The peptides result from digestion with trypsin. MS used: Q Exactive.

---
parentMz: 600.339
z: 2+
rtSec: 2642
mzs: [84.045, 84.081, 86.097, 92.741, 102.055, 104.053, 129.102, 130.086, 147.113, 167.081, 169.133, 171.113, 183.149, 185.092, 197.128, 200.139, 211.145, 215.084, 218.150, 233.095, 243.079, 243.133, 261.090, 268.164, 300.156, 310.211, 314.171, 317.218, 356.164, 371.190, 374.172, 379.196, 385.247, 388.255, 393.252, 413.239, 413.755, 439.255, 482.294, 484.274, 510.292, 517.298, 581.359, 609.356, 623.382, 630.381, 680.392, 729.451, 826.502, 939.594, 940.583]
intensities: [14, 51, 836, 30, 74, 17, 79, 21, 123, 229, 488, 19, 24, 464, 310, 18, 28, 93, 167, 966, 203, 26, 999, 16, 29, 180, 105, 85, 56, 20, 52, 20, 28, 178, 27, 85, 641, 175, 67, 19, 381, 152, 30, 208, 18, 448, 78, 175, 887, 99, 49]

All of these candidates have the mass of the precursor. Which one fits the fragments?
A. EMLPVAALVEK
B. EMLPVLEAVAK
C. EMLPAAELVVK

EMLPVLEAVAK, option B. Matched b and y ions by option: 8 for A, 12 for B and 7 for C.

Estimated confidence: 0.99
Annotated peaks: E-H2O immonium at 84.045; K-NH3 immonium at 84.081; L/I immonium at 86.097; a(1) at 102.055; M immonium at 104.053; y(1)-H2O at 129.102; y(1)-NH3 at 130.086; y(1) at 147.113; internal PV-CO at 169.133; internal AV at 171.113; internal LP-CO at 183.149; internal PV at 197.128; y(2)-H2O at 200.139; internal LP at 211.145; y(2) at 218.150; a(2) at 233.095; b(2)-H2O at 243.079; internal LE at 243.133; b(2) at 261.090; internal EAV at 300.156; internal LPV at 310.211; internal LEA at 314.171; y(3) at 317.218; b(3)-H2O at 356.164; internal EAVA at 371.190; b(3) at 374.172; y(4) at 388.255; internal VLEA at 413.239; y(8)++ at 413.755; internal PVLE at 439.255; internal PVLEA at 510.292; y(5) at 517.298; internal PVLEAV at 609.356; y(6) at 630.381; y(7) at 729.451; y(8) at 826.502; y(9) at 939.594